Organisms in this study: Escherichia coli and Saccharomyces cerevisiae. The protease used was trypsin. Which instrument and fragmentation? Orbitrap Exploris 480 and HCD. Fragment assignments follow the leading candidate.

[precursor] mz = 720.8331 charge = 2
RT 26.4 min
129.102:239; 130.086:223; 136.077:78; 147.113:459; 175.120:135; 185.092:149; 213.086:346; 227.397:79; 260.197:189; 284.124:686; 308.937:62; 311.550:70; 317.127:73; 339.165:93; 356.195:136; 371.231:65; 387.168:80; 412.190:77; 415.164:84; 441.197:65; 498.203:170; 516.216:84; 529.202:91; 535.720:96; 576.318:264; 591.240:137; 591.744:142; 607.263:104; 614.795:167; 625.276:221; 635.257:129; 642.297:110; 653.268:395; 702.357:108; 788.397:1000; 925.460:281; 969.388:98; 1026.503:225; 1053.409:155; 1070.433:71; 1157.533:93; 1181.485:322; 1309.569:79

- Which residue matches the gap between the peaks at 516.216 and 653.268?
  The difference is 137.052, which corresponds to histidine (H), residue mass 137.059.

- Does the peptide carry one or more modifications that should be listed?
  The answer is no.

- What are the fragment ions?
  y7 788.397
b3 284.124
y1 147.113
b6 653.268
b2 213.086
y8 925.460
y5 576.318
y1-H2O 129.102
y9 1026.503
y1-NH3 130.086
a6 625.276
y2 260.197
b5-H2O 498.203
y11++ 614.795
b10 1053.409
a2 185.092
b11++ iso1 591.744
b11++ 591.240
b6-H2O 635.257
y10 1157.533
b4 415.164
b5 516.216
a4 387.168
GMQ internal 317.127
y3-NH3 371.231

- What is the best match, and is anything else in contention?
  PDAMTHPDGMQIK
Certainty: 0.99
Other candidates: nothing close

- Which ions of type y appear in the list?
  y1, y2, y5, y7, y8, y9, y10 and y11.

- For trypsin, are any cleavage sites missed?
  There are none.

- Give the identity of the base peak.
  The signal at m/z 788.397 is annotated y7: the last 7 residues (PDGMQIK), charge 1+.